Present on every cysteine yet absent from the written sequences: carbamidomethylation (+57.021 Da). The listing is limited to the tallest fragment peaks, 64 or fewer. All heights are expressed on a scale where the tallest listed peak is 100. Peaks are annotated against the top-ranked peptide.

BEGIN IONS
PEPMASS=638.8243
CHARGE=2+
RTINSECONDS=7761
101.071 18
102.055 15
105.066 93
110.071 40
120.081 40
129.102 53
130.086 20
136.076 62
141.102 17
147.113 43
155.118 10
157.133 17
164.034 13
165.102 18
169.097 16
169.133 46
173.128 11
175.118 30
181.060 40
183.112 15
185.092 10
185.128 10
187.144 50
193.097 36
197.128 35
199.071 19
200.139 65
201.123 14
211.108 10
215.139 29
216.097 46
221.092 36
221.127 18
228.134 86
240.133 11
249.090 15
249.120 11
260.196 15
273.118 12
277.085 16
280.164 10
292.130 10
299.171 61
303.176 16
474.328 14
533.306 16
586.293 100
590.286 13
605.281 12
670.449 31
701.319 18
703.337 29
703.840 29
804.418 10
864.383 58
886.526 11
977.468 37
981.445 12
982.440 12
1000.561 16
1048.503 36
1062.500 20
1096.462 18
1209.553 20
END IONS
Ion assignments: y(1) = 147.113, y(2) = 260.196, y(4) = 474.328, y(6) = 670.449, y(8) = 886.526, y(9) = 1000.561, b(2) = 277.085, y(1)-H2O = 129.102, y(1)-NH3 = 130.086, a(2) = 249.090, imm. E = 102.055
Sequence: M[+15.9949]ENSEPVTLLK (90%)
Mods: oxidation on M1 | Calculated mass: 1275.6381 Da | Error: -3.1 ppm | Intensity explained: 14% | From protein: Titin isoform X1 (ttn.1, A0AC58GHJ4) | Location: 3781-3791 | Measured neutral mass: 1275.634 Da | Order not fixed by the main ion series: M1-E2, S4-E5, P6-V7, T8-L9
Probably co-isolated: NLAIYDGPEQR [z=2] - y(1) = 175.118, b(2) = 228.134, b(3) = 299.171, y(2) = 303.176, y(5) = 586.293, y(6) = 701.319, y(7) = 864.383, y(8) = 977.468, y(9) = 1048.503

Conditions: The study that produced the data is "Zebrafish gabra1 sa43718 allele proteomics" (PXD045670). The sample was prepared from Danio rerio. The peptides come from proteins digested with trypsin. Spectra from Q Exactive.